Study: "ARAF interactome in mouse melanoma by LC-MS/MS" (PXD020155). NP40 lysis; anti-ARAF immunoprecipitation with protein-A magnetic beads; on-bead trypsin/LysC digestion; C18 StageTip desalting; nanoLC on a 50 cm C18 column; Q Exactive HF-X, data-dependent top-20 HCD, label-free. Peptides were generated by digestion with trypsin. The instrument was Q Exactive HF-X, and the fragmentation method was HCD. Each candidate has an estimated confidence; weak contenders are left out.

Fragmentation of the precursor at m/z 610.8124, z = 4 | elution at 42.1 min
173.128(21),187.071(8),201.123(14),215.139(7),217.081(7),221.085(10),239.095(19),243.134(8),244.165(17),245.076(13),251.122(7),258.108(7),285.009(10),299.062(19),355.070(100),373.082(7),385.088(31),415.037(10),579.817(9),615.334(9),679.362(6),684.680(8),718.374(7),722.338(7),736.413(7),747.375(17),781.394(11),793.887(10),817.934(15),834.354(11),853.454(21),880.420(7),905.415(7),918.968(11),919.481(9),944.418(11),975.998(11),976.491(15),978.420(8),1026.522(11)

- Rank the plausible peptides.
  - VTSTTNMAYNKAPRPFGSVSSPK (confidence 99%)

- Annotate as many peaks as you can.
  173.128 a2, 201.123 b2, 244.165 y2, 579.817 y11²⁺, 615.334 y12²⁺, 684.680 y19³⁺, 747.375 y21³⁺, 817.934 y15²⁺, 853.454 y16²⁺, 975.998 y18²⁺, 1026.522 y19²⁺

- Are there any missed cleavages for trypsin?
  1, located after K11.

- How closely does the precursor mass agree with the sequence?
  From the calculated m/z, 610.8127, an error of -0.5 ppm follows.

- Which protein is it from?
  PDZ and LIM domain protein 5 (Pdlim5, Q8CI51), residues 117 to 139.

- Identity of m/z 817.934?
  m/z 817.934 is assigned as y15²⁺, that is, the last 15 residues (YNKAPRPFGSVSSPK), charge 2+.